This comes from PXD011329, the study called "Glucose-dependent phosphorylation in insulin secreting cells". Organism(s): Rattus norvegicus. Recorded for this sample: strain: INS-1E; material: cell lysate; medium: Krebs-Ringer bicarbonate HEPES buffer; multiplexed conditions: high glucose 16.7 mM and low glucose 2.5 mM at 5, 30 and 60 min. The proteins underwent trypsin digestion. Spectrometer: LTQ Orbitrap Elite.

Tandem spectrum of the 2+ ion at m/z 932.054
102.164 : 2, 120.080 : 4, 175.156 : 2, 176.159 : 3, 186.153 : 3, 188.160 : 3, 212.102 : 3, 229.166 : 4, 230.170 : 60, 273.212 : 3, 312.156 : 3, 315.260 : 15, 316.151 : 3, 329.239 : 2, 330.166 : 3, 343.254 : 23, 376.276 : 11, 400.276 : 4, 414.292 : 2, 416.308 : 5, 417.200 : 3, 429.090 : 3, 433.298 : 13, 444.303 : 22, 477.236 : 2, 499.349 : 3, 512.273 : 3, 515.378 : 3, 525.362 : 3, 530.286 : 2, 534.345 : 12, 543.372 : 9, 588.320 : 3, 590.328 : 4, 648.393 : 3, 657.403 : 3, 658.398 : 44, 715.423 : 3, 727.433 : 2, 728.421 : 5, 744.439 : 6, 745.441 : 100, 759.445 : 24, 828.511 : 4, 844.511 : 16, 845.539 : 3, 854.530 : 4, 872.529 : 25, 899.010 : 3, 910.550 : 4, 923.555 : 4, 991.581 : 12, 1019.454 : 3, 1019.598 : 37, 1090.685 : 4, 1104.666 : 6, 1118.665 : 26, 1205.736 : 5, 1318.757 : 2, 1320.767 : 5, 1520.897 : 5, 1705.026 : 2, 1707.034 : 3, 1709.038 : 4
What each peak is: 120.080 [F immonium] | 212.102 [int PN] | 230.170 [tag ion] | 312.156 [int DTI-18] | 315.260 [a1] | 316.151 [int TVD] | 330.166 [int DTI] | 343.254 [b1] | 376.276 [y1] | 416.308 [a2] | 417.200 [int TVDT] | 433.298 [y2] | 444.303 [b2] | 477.236 [int DTIF] | 515.378 [a3] | 525.362 [b3-18] | 534.345 [y3] | 543.372 [b3] | 648.393 [y4] | 658.398 [b4] | 727.433 [y5-18] | 728.421 [y5-17] | 745.441 [y5] | 759.445 [b5] | 844.511 [y6] | 872.529 [b6] | 991.581 [y7] | 1019.598 [b7] | 1104.666 [y8] | 1118.665 [b8]
Rank 1: (+229.16)-LTVDTIFVPNTGK(+229.16)
Estimated confidence: 0.99
Modified residues: a TMT 6/10/11-plex tag on the N-terminus and a TMT 6/10/11-plex tag on K13 | Chemical formula: C80[13C]8H145N17[15N]2O24 | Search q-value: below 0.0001 | Protein match: Non-selective voltage-gated ion channel VDAC3 (Vdac3, Q9R1Z0) | Location: 97-109 | Order not fixed by the main ion series: none